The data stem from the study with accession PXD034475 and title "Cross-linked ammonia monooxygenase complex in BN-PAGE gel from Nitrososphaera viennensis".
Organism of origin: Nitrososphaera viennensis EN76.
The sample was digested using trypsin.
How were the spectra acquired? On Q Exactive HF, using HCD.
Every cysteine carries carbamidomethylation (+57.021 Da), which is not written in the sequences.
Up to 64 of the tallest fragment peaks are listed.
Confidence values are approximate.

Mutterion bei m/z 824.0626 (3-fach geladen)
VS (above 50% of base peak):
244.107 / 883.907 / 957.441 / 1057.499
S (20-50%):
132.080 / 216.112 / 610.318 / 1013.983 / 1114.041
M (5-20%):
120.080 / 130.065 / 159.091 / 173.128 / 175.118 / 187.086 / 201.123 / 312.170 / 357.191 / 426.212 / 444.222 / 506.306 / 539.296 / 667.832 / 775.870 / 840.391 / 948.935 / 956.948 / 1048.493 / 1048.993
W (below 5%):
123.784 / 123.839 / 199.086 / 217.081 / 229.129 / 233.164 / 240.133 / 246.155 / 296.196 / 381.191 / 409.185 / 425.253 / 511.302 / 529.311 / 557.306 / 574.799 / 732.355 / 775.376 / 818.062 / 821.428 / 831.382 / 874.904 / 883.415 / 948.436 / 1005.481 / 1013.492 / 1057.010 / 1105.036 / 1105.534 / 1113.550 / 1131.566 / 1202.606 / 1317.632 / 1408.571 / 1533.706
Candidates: {"GWLSLFSESEN(deam)AGNRWEFLAR": 0.99}
PTMs: deamidation on N11; Monoisotopic mass: 2469.1713 Da; Backbone bonds with an ion: 15 of 20; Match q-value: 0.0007; From protein: Ammonia monooxygenase subunit B (amoB, A0A060HVN7); Position in protein: 76-96
Explained peaks: imm(F) 120.08; imm(W) 159.09; LS-CO internal 173.13; y1 175.12; LS internal 201.12; a2 216.11; SE internal 217.08; y2-NH3 229.13; b2 244.11; y2 246.16; b3 357.19; b4-H2O 426.21; b4 444.22; y4 506.31; a5 529.31; b5-H2O 539.30; b5 557.31; y9²⁺ 574.80; y10²⁺ 610.32; y11²⁺ 667.83; y12²⁺ 732.36; y13²⁺ 775.87; prec-H2O³⁺ 818.06; y6 821.43; y14-H2O²⁺ 831.38; y14²⁺ 840.39; y15-H2O²⁺ 874.90; y15²⁺ 883.91; y16-H2O²⁺ 948.44; y16-NH3²⁺ 948.94; y16²⁺ 957.44; y17²⁺ 1013.98; y18-H2O²⁺ 1048.49; y18-NH3²⁺ 1048.99; y18²⁺ 1057.50; y19-H2O²⁺ 1105.04; y19-NH3²⁺ 1105.53; y19²⁺ 1114.04; y9-NH3 1131.57; y10-NH3 1202.61; y11-NH3 1317.63; y13-NH3 1533.71